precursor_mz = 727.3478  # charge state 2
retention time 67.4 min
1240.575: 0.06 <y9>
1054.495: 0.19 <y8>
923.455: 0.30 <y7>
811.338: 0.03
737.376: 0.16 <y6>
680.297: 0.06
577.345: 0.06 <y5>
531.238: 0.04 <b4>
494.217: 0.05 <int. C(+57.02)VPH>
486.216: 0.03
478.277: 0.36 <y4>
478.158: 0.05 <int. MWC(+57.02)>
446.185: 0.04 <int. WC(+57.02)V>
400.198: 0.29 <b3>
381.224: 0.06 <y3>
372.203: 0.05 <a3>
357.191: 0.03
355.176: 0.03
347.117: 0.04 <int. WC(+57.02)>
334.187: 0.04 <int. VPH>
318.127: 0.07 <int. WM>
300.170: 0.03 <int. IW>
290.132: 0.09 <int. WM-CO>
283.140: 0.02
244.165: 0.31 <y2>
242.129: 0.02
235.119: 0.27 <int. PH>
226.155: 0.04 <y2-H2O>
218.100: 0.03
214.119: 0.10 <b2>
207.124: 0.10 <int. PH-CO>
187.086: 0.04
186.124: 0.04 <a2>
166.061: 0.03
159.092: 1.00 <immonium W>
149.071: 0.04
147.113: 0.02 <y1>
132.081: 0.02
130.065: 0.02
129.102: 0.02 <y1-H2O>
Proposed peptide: (+43.01)-GIWMWC(+57.02)VPHPK
Chance of being right: 99%
PTMs: carbamylation on the N-terminus and carbamidomethylation on C6
Precursor mass error: +1.1 ppm
Matched intensity: 91%
Stretches of unproven order: G1-I2

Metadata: Biological source: Homo sapiens. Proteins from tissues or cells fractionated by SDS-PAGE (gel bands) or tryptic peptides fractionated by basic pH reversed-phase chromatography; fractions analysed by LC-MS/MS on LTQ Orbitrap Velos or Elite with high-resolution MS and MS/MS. Conditions of this sample: clinical group: histologically normal; time: adult; material: CD4+ T cells; extract: basic reversed-phase peptide fractionation; method: basic reversed-phase fractionation, LTQ Orbitrap Elite; fraction: 03. Cleaved with trypsin. Fragmentation = HCD.